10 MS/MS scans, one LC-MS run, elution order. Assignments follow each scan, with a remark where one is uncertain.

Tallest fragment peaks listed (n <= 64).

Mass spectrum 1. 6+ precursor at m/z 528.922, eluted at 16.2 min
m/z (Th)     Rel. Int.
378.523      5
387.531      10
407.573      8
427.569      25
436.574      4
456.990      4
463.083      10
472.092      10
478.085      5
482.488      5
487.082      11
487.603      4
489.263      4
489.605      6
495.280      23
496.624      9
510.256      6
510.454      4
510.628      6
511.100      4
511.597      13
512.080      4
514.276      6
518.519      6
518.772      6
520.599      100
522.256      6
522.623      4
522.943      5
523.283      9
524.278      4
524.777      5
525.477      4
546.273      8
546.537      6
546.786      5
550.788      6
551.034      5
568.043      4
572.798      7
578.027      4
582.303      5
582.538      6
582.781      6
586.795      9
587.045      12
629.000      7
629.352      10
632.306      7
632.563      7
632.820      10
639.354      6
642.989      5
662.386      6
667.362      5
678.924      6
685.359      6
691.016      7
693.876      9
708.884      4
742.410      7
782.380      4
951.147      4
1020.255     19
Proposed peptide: none found

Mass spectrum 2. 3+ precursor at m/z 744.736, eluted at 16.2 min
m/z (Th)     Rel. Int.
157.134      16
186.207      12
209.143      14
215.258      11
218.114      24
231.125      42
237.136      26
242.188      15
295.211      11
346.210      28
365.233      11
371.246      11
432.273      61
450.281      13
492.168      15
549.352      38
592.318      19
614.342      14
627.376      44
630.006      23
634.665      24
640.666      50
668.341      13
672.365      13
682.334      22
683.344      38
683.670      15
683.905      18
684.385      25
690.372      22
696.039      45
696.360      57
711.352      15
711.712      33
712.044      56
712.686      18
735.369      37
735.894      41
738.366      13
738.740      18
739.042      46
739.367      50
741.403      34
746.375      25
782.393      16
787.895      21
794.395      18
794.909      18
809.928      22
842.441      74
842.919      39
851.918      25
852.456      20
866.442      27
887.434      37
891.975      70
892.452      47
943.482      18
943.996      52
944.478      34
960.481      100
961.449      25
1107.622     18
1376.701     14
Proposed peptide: ALKHVSDDMKTHKNPALKAQ
Certainty: 0.99
Annotation: 157.13 (a2), 218.11 (y2), 295.21 (b3-H2O), 346.21 (y3), 432.27 (b4-H2O), 450.28 (b4), 549.35 (b5), 627.38 (y6), 640.67 (y17+++), 682.33 (b12++), 738.74 (prec-H2O+++), 741.40 (y13++), 794.40 (b14-H2O++), 794.91 (b14-NH3++), 842.44 (y15++), 842.92 (b15-H2O++), 866.44 (b8), 891.98 (y16++), 944.00 (b17++), 960.48 (y17++), 1107.62 (y10)

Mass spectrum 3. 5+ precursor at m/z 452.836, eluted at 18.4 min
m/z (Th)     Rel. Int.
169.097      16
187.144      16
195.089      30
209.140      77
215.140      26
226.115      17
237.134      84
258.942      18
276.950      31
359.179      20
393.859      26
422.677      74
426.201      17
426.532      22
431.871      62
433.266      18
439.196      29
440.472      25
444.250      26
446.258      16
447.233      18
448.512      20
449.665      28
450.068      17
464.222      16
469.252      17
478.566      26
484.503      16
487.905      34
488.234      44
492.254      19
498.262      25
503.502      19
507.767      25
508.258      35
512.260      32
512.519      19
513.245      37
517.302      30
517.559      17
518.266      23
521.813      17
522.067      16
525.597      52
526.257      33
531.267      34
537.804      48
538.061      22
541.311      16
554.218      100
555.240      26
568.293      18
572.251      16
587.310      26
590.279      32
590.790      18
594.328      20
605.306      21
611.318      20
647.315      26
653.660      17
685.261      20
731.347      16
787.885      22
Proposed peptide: HVSDDMKTHKNPALKAQSGPV
Certainty: 0.99
Annotation: 209.14 (a2), 215.14 (y2), 237.13 (b2), 393.86 (b10+++), 431.87 (b11+++), 439.20 (b4), 464.22 (b12+++), 487.91 (b13+++), 525.60 (b14+++), 541.31 (y11++), 554.22 (b5), 568.29 (b15+++), 590.28 (b10++), 647.32 (b11++), 685.26 (b6), 731.35 (b13++), 787.89 (b14++)

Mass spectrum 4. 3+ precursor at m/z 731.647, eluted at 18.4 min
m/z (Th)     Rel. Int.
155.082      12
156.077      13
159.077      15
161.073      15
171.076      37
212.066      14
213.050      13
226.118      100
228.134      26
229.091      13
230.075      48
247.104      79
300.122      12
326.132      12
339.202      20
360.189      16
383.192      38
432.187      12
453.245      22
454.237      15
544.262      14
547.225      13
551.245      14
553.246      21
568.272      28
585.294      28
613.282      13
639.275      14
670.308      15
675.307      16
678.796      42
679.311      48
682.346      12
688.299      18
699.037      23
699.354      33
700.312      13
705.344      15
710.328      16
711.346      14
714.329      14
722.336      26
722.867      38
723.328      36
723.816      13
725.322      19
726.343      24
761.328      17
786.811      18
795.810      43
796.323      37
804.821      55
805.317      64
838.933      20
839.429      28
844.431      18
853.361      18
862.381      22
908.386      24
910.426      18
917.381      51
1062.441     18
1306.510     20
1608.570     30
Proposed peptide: GMKDDKEEEEDGTGSPQLNN
Certainty: 0.90
Annotation: 161.07 (a2), 229.09 (y2-H2O), 230.08 (y2-NH3), 247.10 (y2), 339.20 (internal PQL), 360.19 (y3), 432.19 (b4), 453.25 (internal PQLN), 547.23 (b5), 568.27 (y5-NH3), 585.29 (y5), 675.31 (b6), 711.35 (y7-H2O), 795.81 (b15-H2O++), 804.82 (b15++), 805.32 (b15++ isotope), 853.36 (b16++), 908.39 (b17-H2O++), 917.38 (b17++), 1062.44 (b9), 1306.51 (b11)

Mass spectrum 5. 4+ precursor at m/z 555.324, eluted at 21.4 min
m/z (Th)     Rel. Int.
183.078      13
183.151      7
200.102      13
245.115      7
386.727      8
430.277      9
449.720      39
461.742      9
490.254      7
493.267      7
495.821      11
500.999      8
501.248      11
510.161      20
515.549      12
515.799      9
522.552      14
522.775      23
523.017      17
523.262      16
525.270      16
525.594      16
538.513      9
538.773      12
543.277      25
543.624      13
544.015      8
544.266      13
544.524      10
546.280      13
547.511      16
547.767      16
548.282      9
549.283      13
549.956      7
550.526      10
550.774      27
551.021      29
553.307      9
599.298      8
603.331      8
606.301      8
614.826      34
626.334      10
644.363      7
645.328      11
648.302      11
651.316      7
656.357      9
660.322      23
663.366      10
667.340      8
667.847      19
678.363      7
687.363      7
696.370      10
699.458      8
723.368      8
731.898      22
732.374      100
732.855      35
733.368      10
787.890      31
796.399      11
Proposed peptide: [Gln->pyro-Glu]-QYRKQIGKQDYKKTKPIL
Certainty: 0.60
Annotation: 495.82 (y8++), 606.30 (b10-NH3++), 614.83 (b10++), 687.36 (b5), 696.37 (b11++)

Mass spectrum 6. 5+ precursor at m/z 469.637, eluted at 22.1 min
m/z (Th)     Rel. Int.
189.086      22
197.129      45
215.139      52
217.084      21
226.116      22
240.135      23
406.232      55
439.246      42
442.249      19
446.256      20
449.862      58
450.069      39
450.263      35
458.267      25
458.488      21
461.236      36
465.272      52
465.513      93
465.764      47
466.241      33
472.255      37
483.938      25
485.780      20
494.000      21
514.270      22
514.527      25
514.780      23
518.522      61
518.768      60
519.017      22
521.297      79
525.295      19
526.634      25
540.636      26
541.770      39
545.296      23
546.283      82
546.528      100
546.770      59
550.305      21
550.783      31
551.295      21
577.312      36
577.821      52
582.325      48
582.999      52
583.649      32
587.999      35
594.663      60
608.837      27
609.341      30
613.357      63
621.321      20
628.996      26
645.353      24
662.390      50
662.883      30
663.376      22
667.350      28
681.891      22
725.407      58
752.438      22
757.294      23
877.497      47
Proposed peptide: no confident match

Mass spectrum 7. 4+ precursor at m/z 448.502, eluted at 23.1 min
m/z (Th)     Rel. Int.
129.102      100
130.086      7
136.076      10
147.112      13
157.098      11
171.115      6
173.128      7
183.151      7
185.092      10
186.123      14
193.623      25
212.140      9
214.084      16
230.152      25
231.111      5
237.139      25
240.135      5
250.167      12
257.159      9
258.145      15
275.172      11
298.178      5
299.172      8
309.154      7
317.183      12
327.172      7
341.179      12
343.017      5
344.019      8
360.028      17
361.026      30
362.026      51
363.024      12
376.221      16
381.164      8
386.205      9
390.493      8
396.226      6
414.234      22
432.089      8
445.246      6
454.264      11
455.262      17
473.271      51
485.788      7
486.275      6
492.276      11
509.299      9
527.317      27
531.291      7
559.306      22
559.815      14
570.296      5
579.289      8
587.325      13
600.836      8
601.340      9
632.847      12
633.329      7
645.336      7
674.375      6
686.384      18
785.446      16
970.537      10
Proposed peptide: TKSPLFM[Oxidation]GKVVNPTQK
Certainty: 0.99
Annotation: 129.10 (y1-H2O), 130.09 (y1-NH3), 147.11 (y1), 157.10 (internal SP-CO), 185.09 (internal SP), 186.12 (internal GK), 212.14 (b2-H2O), 230.15 (b2), 237.14 (y4++), 257.16 (y2-H2O), 258.15 (y2-NH3), 275.17 (y2), 298.18 (internal SPL), 299.17 (b3-H2O), 317.18 (b3), 376.22 (y3), 396.23 (b4-H2O), 414.23 (b4), 445.25 (internal SPLF), 455.26 (y4-H2O), 473.27 (y4), 485.79 (y9++), 492.28 (y13+++), 509.30 (b5-H2O), 527.32 (b5), 559.31 (y10++), 570.30 (y5-NH3), 587.33 (y5), 632.85 (y11++), 674.38 (b6), 686.38 (y6), 785.45 (y7)

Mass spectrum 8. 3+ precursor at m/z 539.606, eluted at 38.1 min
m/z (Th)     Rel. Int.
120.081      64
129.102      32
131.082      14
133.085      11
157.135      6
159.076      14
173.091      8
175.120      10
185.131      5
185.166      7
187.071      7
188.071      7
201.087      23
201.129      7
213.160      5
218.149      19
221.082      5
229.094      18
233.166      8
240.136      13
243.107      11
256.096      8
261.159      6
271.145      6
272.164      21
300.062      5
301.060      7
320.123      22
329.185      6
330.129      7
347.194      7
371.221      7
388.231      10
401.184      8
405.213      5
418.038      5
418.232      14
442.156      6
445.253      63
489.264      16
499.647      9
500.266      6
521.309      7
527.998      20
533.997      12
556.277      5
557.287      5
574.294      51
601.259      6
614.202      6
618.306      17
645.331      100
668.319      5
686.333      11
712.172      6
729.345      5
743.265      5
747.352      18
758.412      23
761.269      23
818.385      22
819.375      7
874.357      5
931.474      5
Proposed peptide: SALVEGEIAEEAAEKA
Certainty: 0.99
Annotation: 131.08 (a2), 159.08 (b2), 218.15 (y2), 272.16 (b3), 329.19 (y3-H2O), 330.13 (internal AEE), 347.19 (y3), 401.18 (y8-NH3++), 418.23 (y4), 489.26 (y5), 500.27 (b5), 557.29 (b6), 618.31 (y6), 668.32 (b7-H2O), 686.33 (b7), 729.35 (y7-H2O), 747.35 (y7), 818.39 (y8), 931.47 (y9)

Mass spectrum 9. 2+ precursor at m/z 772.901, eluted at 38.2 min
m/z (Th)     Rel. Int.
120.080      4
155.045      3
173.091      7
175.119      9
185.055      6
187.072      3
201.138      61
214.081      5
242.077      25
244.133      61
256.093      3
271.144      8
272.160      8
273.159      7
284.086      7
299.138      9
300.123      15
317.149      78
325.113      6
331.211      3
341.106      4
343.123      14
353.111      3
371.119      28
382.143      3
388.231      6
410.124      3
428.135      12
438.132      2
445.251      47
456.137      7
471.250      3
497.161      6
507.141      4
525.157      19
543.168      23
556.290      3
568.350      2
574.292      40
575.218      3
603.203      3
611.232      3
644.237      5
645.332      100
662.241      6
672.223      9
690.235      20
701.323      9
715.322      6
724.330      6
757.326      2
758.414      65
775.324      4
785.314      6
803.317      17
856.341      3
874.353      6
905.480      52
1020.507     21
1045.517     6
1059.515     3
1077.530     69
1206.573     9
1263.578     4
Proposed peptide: no confident match

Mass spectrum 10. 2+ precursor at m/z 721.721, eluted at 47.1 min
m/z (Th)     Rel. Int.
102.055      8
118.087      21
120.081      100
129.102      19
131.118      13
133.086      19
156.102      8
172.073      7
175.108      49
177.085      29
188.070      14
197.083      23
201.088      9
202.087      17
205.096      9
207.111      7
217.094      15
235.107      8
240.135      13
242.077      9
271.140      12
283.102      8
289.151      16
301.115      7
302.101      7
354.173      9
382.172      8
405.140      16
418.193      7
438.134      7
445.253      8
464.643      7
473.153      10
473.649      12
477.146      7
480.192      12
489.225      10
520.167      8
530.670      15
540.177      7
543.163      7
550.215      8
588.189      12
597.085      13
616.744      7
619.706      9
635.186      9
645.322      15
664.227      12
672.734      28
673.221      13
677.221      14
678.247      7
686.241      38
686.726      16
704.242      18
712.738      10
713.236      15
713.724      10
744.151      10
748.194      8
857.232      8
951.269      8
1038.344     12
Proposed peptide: not identified

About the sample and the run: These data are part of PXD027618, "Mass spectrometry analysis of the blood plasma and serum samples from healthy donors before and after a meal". Species sampled: Homo sapiens. Serum mixed with guanidine hydrochloride; peptides separated from proteins by 10 kDa ultrafiltration; desalted on C18 SPE; nano-LC-MS/MS on Q Exactive HF, label-free. Recorded for this sample: material: blood serum; clinical group: healthy; extract: endogenous peptides (below 10 kDa ultrafiltrate, C18 desalted). The peptides were analyzed without enzymatic digestion. The spectra were recorded on Q Exactive HF.